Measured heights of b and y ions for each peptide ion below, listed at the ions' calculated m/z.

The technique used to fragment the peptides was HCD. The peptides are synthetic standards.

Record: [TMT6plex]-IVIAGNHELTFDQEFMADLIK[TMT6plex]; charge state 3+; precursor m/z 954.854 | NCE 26
<peaks>
343.254; 13 "b1",
376.276; 100 "y1",
442.323; 9 "b2",
467.787; 16 "b7(2+)",
489.360; 53 "y2",
532.309; 85 "b8(2+)",
588.851; 65 "b9(2+)",
602.444; 39 "y3",
639.374; 38 "b10(2+)",
712.909; 10 "b11(2+)",
717.471; 48 "y4",
770.422; 51 "b12(2+)",
788.508; 67 "y5",
797.508; 10 "b6",
834.451; 32 "b13(2+)",
898.973; 76 "b14(2+)",
900.476; 15 "y13(2+)",
919.548; 46 "y6",
972.507; 60 "b15(2+)",
1038.027; 23 "b16(2+)",
1063.610; 9 "b8",
1066.617; 41 "y7",
1073.546; 15 "b17(2+)",
1131.059; 23 "b18(2+)",
1187.601; 11 "b19(2+)",
1195.659; 15 "y8",
1323.718; 15 "y9",
1438.745; 12 "y10"
</peaks>

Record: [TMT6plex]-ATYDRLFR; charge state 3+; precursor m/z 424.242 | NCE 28
<peaks>
175.119; 23 "y1",
218.139; 3 "y3(2+)",
296.190; 100 "y4(2+)",
301.207; 7 "b1",
322.187; 17 "y2",
353.703; 2 "y5(2+)",
402.255; 29 "b2",
418.727; 31 "b5(2+)",
435.271; 23 "y3",
475.269; 10 "b6(2+)",
485.759; 6 "y7(2+)",
548.803; 23 "b7(2+)",
565.318; 11 "b3",
591.373; 1 "y4",
680.345; 23 "b4"
</peaks>

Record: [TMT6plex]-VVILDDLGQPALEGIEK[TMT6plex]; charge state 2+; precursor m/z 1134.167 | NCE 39
<peaks>
329.239; 81 "b1",
376.276; 44 "y1",
428.307; 100 "b2",
505.318; 35 "y2",
541.391; 67 "b3",
618.402; 7 "y3",
654.475; 23 "b4",
675.424; 44 "y4",
769.502; 36 "b5",
804.466; 21 "y5",
884.529; 59 "b6",
917.551; 15 "y6",
988.588; 4 "y7",
997.613; 16 "b7",
1054.635; 17 "b8",
1085.640; 65 "y8",
1182.693; 24 "b9",
1213.699; 2 "y9",
1270.720; 12 "y10",
1350.783; 3 "b11",
1383.804; 8 "y11",
1463.867; 1 "b12",
1498.831; 5 "y12",
1613.858; 3 "y13",
1726.943; 2 "y14"
</peaks>

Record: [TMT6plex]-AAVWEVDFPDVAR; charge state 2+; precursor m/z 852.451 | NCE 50
<peaks>
175.119; 69 "y1",
246.156; 10 "y2",
301.207; 100 "b1",
345.224; 38 "y3",
372.244; 98 "b2",
460.251; 3 "y4",
471.313; 46 "b3",
557.304; 5 "y5",
657.392; 13 "b4",
704.373; 9 "y6",
786.435; 11 "b5",
1000.530; 2 "b7"
</peaks>

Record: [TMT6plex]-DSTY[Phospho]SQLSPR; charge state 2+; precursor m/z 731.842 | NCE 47
<peaks>
175.119; 97 "y1",
272.172; 100 "y2",
345.197; 99 "b1",
359.204; 38 "y3",
432.229; 36 "b2",
472.288; 15 "y4",
533.277; 54 "b3",
600.346; 7 "y5",
687.378; 8 "y6",
776.307; 18 "b4",
863.339; 10 "b5",
930.408; 2 "y7",
991.397; 8 "b6",
1031.456; 2 "y8",
1118.488; 7 "y9",
1288.566; 2 "b9"
</peaks>

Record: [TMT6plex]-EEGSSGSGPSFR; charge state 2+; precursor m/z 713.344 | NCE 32
<peaks>
175.119; 100 "y1",
322.187; 8 "y2",
359.213; 73 "b1",
409.219; 3 "y3",
488.255; 72 "b2",
506.272; 17 "y4",
545.277; 17 "b3",
563.294; 22 "y5",
632.309; 30 "b4",
650.326; 12 "y6",
707.347; 21 "y7",
719.341; 23 "b5",
776.362; 30 "b6",
794.379; 25 "y8",
863.394; 59 "b7",
881.411; 16 "y9",
920.416; 97 "b8",
938.433; 88 "y10",
1067.475; 75 "y11",
1104.501; 49 "b10",
1251.569; 43 "b11"
</peaks>

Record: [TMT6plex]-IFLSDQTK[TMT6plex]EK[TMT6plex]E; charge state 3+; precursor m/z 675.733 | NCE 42
<peaks>
148.060; 3 "y1",
343.254; 100 "b1",
490.323; 84 "b2",
496.313; 8 "y4(2+)",
505.318; 45 "y2",
546.837; 7 "y5(2+)",
603.407; 35 "b3",
610.866; 44 "y6(2+)",
634.361; 31 "y3",
668.380; 6 "y7(2+)",
690.439; 16 "b4",
696.419; 5 "b8(2+)",
711.896; 16 "y8(2+)",
760.940; 9 "b9(2+)",
768.438; 13 "y9(2+)",
805.466; 70 "b5",
841.972; 21 "y10(2+)",
933.524; 20 "b6",
991.619; 9 "y4",
1034.572; 10 "b7",
1092.667; 8 "y5",
1335.752; 6 "y7",
1422.784; 7 "y8",
1535.868; 6 "y9"
</peaks>

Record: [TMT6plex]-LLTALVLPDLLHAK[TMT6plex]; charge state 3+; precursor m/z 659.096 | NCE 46
<peaks>
292.690; 20 "y3(2+)",
343.254; 25 "b1",
349.232; 1 "y4(2+)",
376.276; 39 "y1",
447.313; 72 "y2",
456.338; 23 "b2",
511.813; 1 "y7(2+)",
557.386; 41 "b3",
584.372; 39 "y3",
628.423; 100 "b4",
697.456; 8 "y4",
741.507; 83 "b5",
810.540; 3 "y5",
840.576; 31 "b6",
953.660; 7 "b7",
1022.620; 5 "y7",
1165.739; 2 "b9"
</peaks>

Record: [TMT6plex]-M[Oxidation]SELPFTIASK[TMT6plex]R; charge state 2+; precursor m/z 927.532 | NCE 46
<peaks>
175.119; 100 "y1",
377.206; 10 "b1",
532.377; 17 "y2",
574.853; 26 "y8(2+)",
593.280; 18 "b3",
619.409; 21 "y3",
690.446; 27 "y4",
739.432; 13 "y11(2+)",
803.530; 27 "y5",
904.578; 12 "y6",
1051.646; 22 "y7",
1148.699; 87 "y8",
1261.783; 27 "y9",
1390.826; 33 "y10",
1477.858; 26 "y11"
</peaks>

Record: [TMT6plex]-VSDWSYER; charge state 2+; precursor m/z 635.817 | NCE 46
<peaks>
175.119; 99 "y1",
304.162; 8 "y2",
329.239; 26 "b1",
416.271; 11 "b2",
467.225; 8 "y3",
531.298; 100 "b3",
554.257; 10 "y4",
717.377; 19 "b4",
740.336; 53 "y5",
804.409; 15 "b5",
942.395; 7 "y7"
</peaks>

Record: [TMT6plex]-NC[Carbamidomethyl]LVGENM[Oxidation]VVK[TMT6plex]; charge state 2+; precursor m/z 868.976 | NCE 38
<peaks>
344.213; 47 "b1",
376.276; 100 "y1",
475.344; 53 "y2",
504.244; 78 "b2",
574.413; 24 "y3",
617.328; 85 "b3",
716.396; 66 "b4",
721.448; 2 "y4",
773.418; 19 "b5",
835.491; 1 "y5",
902.460; 29 "b6",
1016.503; 26 "b7",
1021.555; 4 "y7",
1120.623; 1 "y8",
1163.539; 3 "b8",
1262.607; 2 "b9"
</peaks>

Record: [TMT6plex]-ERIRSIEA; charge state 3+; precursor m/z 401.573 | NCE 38
<peaks>
219.098; 3 "y2",
258.161; 55 "b2(2+)",
314.703; 6 "b3(2+)",
344.703; 3 "y6(2+)",
359.213; 29 "b1",
392.753; 23 "b4(2+)",
422.754; 23 "y7(2+)",
436.269; 100 "b5(2+)",
492.811; 19 "b6(2+)",
557.333; 10 "b7(2+)",
575.315; 10 "y5",
628.398; 3 "b3",
688.399; 16 "y6"
</peaks>

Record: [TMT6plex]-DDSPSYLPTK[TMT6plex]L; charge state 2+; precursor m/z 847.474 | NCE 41
<peaks>
345.197; 29 "b1",
460.224; 100 "b2",
489.360; 17 "y2",
547.256; 33 "b3",
590.407; 7 "y3",
644.309; 4 "b4",
687.460; 75 "y4",
731.341; 28 "b5",
781.927; 1 "b10(2+)",
800.544; 9 "y5",
894.404; 34 "b6",
963.608; 2 "y6",
1007.488; 17 "b7",
1050.640; 1 "y7",
1147.692; 4 "y8",
1234.724; 2 "y9"
</peaks>

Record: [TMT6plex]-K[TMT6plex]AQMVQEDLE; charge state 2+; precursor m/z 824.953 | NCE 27
<peaks>
148.060; 2 "y1",
261.145; 4 "y2",
508.820; 15 "b5(2+)",
572.849; 20 "b6(2+)",
587.428; 4 "b1",
633.273; 2 "y5",
637.371; 20 "b7(2+)",
658.465; 2 "b2",
694.884; 100 "b8(2+)",
751.426; 33 "b9(2+)",
786.524; 4 "b3",
917.564; 5 "b4",
1016.633; 6 "b5",
1144.691; 3 "b6",
1273.734; 1 "b7",
1388.761; 1 "b8"
</peaks>